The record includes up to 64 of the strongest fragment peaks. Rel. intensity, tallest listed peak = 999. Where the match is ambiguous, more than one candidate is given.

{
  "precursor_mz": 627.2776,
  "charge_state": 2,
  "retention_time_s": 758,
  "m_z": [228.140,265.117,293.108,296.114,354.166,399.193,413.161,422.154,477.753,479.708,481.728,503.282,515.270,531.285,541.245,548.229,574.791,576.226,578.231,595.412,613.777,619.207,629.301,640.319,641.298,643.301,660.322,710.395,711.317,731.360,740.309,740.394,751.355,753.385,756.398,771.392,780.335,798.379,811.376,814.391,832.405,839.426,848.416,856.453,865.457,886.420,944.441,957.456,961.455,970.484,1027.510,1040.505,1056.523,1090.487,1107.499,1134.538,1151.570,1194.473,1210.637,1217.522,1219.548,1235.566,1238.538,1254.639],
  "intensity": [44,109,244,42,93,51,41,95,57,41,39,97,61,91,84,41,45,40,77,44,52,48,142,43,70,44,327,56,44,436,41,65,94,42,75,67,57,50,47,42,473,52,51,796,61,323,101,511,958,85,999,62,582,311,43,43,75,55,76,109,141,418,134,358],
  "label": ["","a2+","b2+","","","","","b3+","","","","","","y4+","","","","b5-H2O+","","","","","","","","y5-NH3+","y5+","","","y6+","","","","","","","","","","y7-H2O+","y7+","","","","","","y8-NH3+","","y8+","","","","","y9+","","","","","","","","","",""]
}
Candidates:
- YEETAENLER | 0.99
Modifications: none; Calculated mass: 1252.5572 Da; Share of listed intensity explained: 32%; Bonds covered: 6 of 9; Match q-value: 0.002; From protein: Glycerate dehydrogenase (PDIGIT_LOCUS9128, A0A9W4UGF8); Residues: 384-393; Protein's organism: Periconia digitata; Measured neutral mass: 1252.541 Da

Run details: The sample material stems from Periconia digitata. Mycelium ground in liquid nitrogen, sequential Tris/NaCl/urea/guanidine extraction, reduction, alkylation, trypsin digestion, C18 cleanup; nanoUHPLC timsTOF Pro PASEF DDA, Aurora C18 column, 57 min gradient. Sample details: strain: Y3 (CNCM I-4278); material: mycelium. Cleavage enzyme: trypsin. Data were collected on timsTOF Pro.